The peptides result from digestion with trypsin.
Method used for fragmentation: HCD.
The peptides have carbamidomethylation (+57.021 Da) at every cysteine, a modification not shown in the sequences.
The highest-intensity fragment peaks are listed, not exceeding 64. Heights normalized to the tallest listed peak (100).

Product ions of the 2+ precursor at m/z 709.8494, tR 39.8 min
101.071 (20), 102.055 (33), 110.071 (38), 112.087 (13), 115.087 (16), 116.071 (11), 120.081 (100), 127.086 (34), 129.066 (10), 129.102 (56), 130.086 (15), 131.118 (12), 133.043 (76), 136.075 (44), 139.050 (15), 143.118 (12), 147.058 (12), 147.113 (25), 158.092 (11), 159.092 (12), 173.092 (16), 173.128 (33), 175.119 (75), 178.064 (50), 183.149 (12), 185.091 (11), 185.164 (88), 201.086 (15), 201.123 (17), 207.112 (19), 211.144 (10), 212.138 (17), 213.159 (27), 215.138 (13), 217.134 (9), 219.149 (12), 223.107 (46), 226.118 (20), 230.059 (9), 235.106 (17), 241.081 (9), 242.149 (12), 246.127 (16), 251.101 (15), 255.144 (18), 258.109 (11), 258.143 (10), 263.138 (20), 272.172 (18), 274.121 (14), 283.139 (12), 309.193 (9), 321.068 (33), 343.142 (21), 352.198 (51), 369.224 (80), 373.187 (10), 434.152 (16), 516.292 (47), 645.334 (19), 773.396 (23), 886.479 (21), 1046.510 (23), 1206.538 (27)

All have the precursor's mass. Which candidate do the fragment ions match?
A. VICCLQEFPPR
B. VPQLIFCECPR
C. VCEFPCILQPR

VICCLQEFPPR, option A. Matching b and y ions: 11 for A, 2 for B and 2 for C.

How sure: 99%
Explained peaks:
120.081  immonium F
185.164  a2
369.224  y3
133.043  immonium C(cam)
175.119  y1
352.198  y3-NH3
516.292  y4
102.055  immonium E
1206.538  y9
213.159  b2
773.396  y6
1046.510  y8
886.479  y7
101.071  immonium Q
645.334  y5
272.172  y2
255.144  y2-NH3
434.152  internal ICC
112.087  immonium R-NH3
158.092  y1-NH3
373.187  b3